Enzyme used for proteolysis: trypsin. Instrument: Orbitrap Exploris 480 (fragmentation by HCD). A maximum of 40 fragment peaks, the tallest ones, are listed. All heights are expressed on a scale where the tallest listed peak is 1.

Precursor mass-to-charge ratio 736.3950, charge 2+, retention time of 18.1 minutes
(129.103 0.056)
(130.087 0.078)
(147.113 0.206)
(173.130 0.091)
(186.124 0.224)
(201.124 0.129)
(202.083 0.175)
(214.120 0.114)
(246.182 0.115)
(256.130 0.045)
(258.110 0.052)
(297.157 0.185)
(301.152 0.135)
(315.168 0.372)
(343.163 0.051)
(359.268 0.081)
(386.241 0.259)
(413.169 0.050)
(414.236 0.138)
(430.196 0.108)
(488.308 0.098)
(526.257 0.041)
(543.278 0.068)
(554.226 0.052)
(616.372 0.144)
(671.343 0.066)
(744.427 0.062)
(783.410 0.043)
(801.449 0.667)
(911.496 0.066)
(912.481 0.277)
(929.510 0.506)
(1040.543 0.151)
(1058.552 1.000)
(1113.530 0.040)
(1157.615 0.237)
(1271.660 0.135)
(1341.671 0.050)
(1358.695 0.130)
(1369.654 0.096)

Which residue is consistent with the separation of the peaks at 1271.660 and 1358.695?
A gap of 87.035 fits serine (S), residue mass 87.032.

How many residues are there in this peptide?
Number of residues: 13.

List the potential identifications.
ISNVEQGQQELVK 0.99

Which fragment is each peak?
{"129.10": "y(1)-H2O", "130.09": "y(1)-NH3", "147.11": "y(1)", "173.13": "a(2)", "186.12": "int. NV-CO", "201.12": "b(2)", "202.08": "int. SN", "214.12": "int. NV", "246.18": "y(2)", "258.11": "int. EQ", "297.16": "b(3)-H2O", "301.15": "int. SNV", "315.17": "b(3)", "343.16": "int. NVE", "359.27": "y(3)", "386.24": "a(4)", "414.24": "b(4)", "430.20": "int. SNVE", "488.31": "y(4)", "526.26": "b(5)-NH3", "543.28": "b(5)", "616.37": "y(5)", "671.34": "b(6)", "744.43": "y(6)", "801.45": "y(7)", "911.50": "y(8)-H2O", "912.48": "y(8)-NH3", "929.51": "y(8)", "1040.54": "y(9)-H2O", "1058.55": "y(9)", "1113.53": "b(10)", "1157.62": "y(10)", "1271.66": "y(11)", "1341.67": "y(12)-NH3", "1358.70": "y(12)"}

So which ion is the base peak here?
The ion observed at m/z 1058.552 is y(9). It represents the last 9 residues (EQGQQELVK), charge 1+.

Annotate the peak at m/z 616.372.
The ion observed at m/z 616.372 is y(5). It represents the last 5 residues (QELVK), charge 1+.

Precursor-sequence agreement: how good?
The error is +5.2 ppm relative to the theoretical m/z of 736.3912.